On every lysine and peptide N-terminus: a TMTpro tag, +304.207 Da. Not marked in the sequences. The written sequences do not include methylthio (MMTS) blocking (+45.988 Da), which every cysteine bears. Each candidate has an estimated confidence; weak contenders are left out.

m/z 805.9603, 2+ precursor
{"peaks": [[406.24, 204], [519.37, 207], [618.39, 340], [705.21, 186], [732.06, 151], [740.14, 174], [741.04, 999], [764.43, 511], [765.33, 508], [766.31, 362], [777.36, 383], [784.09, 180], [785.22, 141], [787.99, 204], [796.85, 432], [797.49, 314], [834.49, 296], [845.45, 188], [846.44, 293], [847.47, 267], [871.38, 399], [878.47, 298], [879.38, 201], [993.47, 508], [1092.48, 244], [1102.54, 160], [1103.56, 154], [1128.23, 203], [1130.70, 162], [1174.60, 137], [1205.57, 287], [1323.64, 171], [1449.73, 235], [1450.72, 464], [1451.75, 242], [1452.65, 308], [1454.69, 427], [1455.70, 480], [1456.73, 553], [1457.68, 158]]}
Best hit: TLVSEGMLTSLR (confidence 99%)
Theoretical neutral mass: 1609.9034 Da | Mass error: +1.7 ppm | Explained intensity: 25% | Protein: HMG box transcription factor BBX (BBX, Q8WY36) | Neutral mass: 1609.906 Da | Stretches of unproven order: S4-E5, G6-S10, L11-R12
Annotated peaks:
406.24 b1
519.37 b2
618.39 b3
777.36 y7
796.85 precursor-H2O++
834.49 b5
993.47 y9
1092.48 y10
1205.57 y11
1323.64 b10

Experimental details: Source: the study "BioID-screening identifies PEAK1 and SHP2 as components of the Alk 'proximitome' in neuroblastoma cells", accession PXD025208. Species: Homo sapiens. The sample: strain: neuroblastoma cell line expressing inducible ALK-BirA*; material: cells; extract: streptavidin pull-down of biotinylated proteins. Cleavage enzyme: trypsin. The instrument was Orbitrap Fusion Lumos, and the fragmentation method was CID. Fragment m/z values are accurate only to about 0.5.